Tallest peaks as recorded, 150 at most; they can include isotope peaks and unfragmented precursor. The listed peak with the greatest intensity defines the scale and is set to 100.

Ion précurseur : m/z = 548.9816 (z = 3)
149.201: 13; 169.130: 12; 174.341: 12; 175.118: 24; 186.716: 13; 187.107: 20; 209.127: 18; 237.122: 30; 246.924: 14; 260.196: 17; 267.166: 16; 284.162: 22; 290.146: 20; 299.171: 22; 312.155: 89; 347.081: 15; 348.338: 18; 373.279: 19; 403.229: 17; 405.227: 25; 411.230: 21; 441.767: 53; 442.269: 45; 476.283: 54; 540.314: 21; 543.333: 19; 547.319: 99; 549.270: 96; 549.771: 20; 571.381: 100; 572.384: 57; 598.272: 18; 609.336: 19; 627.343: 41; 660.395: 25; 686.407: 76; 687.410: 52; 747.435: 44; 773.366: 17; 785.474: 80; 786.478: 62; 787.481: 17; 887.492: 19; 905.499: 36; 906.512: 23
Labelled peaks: 175.118 -> y1+, 299.171 -> b2+, 442.269 -> internal LQSI, 476.283 -> y4+, 540.314 -> b4+, 547.319 -> y5+, 609.336 -> b5-H2O+, 627.343 -> b5+, 747.435 -> y7+, 887.492 -> y9-H2O+, 905.499 -> y9+
What it could be:
1. (cam)-IQLQSISASLASLTR, 75%
2. anything else, 25%

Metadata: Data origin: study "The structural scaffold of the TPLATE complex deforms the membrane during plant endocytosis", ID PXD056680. Sample from Arabidopsis thaliana. The study determines the structure and flexibility of the plant TPLATE endocytic complex by integrative structural approaches including crosslinking mass spectrometry. Digestion was done with trypsin.